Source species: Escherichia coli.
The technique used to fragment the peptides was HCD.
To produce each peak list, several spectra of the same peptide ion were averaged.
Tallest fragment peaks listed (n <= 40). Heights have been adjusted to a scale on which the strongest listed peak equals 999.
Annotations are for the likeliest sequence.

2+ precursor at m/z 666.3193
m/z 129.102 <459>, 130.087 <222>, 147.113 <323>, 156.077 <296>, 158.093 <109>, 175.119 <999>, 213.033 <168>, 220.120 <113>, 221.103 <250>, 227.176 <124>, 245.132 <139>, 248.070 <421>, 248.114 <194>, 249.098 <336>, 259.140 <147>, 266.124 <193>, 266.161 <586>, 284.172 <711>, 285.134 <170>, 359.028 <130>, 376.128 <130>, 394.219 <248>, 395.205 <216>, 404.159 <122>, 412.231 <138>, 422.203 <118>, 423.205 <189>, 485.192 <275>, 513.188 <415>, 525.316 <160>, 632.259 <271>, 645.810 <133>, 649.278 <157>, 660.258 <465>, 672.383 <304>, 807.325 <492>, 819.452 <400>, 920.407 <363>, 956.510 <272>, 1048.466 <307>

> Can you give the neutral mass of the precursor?
Using (m/z − 1.00728) × 2, the mass is 1330.624 Da.

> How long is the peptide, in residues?
10 residues long.

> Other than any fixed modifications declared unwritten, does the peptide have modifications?
Yes, the peptide is modified: carbamidomethylation on C2.

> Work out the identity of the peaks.
147.11 [y1 +K] | 284.17 [y2 +H] | 412.23 [y3 +Q] | 525.32 [y4 +I] | 672.38 [y5 +F] | 819.45 [y6 +F] | 956.51 [y7 +H] | 248.07 [b2 +SC[Carbamidomethyl]] | 376.13 [b3 +Q] | 513.19 [b4 +H] | 660.26 [b5 +F] | 807.33 [b6 +F] | 920.41 [b7 +I] | 1048.47 [b8 +Q] | 129.10 [y1-H2O] | 130.09 [y1-NH3] | 266.16 [y2-H2O] | 394.22 [y3-H2O] | 395.21 [y3-NH3] | 485.19 [a4] | 632.26 [a5] | 266.12 [int QH] | 285.13 [int HF]

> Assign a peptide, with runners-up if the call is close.
SC[Carbamidomethyl]QHFFIQHK
Chance of being right: 0.99
Lower-ranked matches: -

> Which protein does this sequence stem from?
Putative anti-FlhC(2)FlhD(4) factor YdiV (ydiV, P76204), residues 70 to 79.